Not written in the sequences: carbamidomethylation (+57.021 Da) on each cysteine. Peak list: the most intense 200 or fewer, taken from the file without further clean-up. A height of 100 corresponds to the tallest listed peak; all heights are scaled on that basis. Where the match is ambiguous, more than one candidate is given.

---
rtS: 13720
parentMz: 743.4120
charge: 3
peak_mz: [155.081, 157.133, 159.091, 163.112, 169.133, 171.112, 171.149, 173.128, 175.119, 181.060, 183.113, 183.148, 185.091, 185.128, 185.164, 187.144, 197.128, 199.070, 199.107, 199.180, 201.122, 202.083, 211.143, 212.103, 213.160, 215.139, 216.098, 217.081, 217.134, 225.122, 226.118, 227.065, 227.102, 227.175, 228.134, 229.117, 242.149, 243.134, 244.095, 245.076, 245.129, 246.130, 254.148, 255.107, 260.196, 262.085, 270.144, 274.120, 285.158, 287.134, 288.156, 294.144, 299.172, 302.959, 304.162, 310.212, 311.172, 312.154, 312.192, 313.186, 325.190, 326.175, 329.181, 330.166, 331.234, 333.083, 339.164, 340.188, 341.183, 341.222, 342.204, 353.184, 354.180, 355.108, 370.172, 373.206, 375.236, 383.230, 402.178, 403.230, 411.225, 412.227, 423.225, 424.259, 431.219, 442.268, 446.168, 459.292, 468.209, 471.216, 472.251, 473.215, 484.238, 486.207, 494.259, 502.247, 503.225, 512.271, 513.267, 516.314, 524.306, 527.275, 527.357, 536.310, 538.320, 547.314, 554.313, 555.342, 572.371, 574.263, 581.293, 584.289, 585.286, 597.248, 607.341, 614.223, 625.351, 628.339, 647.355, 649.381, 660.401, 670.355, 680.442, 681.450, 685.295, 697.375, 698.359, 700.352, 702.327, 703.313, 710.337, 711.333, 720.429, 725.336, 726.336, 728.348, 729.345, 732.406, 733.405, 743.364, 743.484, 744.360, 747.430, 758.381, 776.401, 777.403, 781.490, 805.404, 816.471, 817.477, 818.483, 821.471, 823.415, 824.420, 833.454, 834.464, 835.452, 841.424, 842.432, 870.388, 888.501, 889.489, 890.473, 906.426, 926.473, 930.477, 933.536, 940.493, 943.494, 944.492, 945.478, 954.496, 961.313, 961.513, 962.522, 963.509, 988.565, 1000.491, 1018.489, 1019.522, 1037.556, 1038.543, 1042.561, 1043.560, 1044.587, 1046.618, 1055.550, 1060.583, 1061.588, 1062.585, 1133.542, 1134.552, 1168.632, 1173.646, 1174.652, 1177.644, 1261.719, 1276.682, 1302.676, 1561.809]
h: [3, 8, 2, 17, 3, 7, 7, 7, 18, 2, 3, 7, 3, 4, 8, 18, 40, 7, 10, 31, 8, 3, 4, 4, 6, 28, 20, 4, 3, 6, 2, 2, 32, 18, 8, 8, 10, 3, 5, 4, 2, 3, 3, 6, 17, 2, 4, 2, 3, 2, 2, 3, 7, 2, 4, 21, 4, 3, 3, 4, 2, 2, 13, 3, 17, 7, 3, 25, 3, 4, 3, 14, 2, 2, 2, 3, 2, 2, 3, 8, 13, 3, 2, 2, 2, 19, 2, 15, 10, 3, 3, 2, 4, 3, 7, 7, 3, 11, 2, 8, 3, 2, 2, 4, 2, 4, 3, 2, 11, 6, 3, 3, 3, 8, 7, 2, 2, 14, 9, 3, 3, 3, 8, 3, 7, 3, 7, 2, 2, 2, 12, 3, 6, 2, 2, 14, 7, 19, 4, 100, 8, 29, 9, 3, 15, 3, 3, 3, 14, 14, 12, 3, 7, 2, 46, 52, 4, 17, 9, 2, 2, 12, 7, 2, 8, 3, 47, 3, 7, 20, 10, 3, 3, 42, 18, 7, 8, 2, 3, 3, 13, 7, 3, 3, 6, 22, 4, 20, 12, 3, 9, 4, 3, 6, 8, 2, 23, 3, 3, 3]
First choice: ITIPEIATSELVQTCLQAIK
Confidence: almost certain
Lower-ranked matches: none
Mods: only the fixed ones
Formula: C98H170N24O32S
Precursor error: +0.4 ppm
Cleavages seen: 12 of 19
Source protein: Anaphase-promoting complex subunit 1 (ANAPC1, Q9H1A4)
Protein positions: 607-626
Protein's organism: Homo sapiens
Assigned peaks:
187.14  a2
197.13  b2-H2O
215.14  b2
260.20  y2
310.21  b3-H2O
311.17  internal VQT-H2O
312.15  internal SEL-H2O
312.19  internal TIP
313.19  internal LQA
329.18  internal VQT
330.17  internal SEL
331.23  y3
340.19  internal IPE
342.20  internal ELV
373.21  internal IATS
402.18  internal CLQ
411.23  internal PEIA
412.23  internal PEIA isotope
442.27  y4-NH3
459.29  y4
472.25  y8-H2O++
473.22  internal CLQA
503.23  internal QTCL
512.27  internal PEIAT
536.31  b5-H2O
554.31  b5
572.37  y5
720.43  b7-H2O
732.41  y6
733.41  y6 isotope
821.47  b8-H2O
833.45  y7
943.49  y8-H2O
944.49  y8-NH3
961.51  y8
962.52  y8 isotope
1037.56  b10-H2O
1042.56  y9-H2O
1043.56  y9-NH3
1055.55  b10
1060.58  y9
1061.59  y9 isotope
1062.59  y9 2nd isotope
1168.63  b11
1561.81  y14

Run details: The sample was sourced from Homo sapiens. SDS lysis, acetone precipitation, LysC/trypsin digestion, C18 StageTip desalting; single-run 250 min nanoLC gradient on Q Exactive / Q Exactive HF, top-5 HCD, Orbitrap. Sample conditions: material: cell line; strain: OVSAHO. Proteins were cut into peptides with trypsin. Dissociation method: HCD.